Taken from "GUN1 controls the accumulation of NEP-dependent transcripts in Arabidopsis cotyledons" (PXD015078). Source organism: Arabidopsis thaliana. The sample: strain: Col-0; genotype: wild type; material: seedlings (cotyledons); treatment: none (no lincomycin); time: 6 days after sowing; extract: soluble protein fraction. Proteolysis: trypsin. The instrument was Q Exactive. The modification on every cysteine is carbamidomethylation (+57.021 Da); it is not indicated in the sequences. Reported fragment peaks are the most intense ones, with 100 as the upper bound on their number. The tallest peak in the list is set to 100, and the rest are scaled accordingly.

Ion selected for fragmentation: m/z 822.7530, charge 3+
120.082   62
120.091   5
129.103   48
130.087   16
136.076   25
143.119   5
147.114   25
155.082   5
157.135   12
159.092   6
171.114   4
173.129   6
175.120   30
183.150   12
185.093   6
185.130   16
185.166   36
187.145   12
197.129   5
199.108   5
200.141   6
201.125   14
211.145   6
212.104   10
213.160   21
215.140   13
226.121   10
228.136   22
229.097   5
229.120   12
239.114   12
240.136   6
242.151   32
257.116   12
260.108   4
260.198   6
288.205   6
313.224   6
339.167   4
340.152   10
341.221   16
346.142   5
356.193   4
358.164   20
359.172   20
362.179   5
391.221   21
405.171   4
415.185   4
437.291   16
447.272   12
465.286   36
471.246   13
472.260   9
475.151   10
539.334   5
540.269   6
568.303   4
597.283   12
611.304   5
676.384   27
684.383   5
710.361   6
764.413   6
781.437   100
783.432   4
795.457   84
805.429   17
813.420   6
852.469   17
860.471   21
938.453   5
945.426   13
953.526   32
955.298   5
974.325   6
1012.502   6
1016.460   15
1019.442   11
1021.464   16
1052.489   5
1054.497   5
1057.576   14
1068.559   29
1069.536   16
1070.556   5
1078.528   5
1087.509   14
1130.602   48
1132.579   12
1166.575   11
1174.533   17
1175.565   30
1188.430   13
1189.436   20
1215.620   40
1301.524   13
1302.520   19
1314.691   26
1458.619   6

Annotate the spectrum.
175.120  y1+ +R
288.205  y2+ +L
684.383  y6+
781.437  y7+ +P
391.221  y7++
852.469  y8+ +A
953.526  y9+ +T
1068.559  y10+ +D
1215.620  y11+ +F
1314.691  y12+ +V
213.160  b2+ +LV
341.221  b3+ +Q
764.413  y7-NH3+
1021.464  b9-H2O+
185.166  a2+
313.224  a3+
120.082  imm. F
136.076  imm. Y

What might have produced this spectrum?
LVQTM[Oxidation]DYATIVFDTAPTGHTLR
Confidence in the match: near certain
Not ruled out: n/a